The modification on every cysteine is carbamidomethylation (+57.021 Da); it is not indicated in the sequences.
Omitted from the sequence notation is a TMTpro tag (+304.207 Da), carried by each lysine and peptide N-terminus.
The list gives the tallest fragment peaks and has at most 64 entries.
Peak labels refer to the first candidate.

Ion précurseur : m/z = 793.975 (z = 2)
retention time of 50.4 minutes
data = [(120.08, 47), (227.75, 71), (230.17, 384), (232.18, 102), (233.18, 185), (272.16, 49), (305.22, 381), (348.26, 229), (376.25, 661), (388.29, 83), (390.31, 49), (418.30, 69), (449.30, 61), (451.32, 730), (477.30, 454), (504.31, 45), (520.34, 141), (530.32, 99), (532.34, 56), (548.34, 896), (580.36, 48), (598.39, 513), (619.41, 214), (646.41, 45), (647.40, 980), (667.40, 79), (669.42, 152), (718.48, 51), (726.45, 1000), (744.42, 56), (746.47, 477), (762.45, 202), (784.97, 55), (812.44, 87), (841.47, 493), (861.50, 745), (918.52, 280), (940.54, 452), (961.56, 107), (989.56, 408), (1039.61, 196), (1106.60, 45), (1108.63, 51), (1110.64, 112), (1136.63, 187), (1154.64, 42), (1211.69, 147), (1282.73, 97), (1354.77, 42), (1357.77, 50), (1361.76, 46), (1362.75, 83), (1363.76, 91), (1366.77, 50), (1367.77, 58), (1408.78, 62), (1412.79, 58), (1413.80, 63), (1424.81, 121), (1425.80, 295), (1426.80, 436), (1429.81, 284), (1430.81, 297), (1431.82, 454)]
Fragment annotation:
y1: 451.32
y2: 598.39
y3: 669.42
y4: 726.45
y5: 841.47
y6: 940.54
y7: 1039.61
y8: 1110.64
y9: 1211.69
b1: 376.25
b2: 477.30
b3: 548.34
b4: 647.40
b5: 746.47
b6: 861.50
b7: 918.52
b8: 989.56
b9: 1136.63
b3-H2O: 530.32
a1: 348.26
a2: 449.30
a3: 520.34
a4: 619.41
a5: 718.48
a8: 961.56
a9: 1108.63
precursor-H2O 2+: 784.97
int TAV: 272.16
immonium F: 120.08
intact tag: 305.22
Putative peptide: ATAVVDGAFK - very strong, 99%
PTMs: only the fixed ones | Chemical formula: C60[13C]14H121N13[15N]4O20 | Calculated monoisotopic mass: 1585.9325 Da | Backbone bonds with an ion: 9 of 9 | Protein match: Peroxiredoxin-2 (PRDX2, P32119) | Residues: 17-26 | Organism: Homo sapiens | Measured neutral mass: 1585.935 Da

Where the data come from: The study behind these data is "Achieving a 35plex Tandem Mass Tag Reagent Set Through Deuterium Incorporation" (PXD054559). Sample species: Homo sapiens. Conditions of this sample: material: cells. Enzymatic digestion was performed using trypsin. Method used for fragmentation: HCD.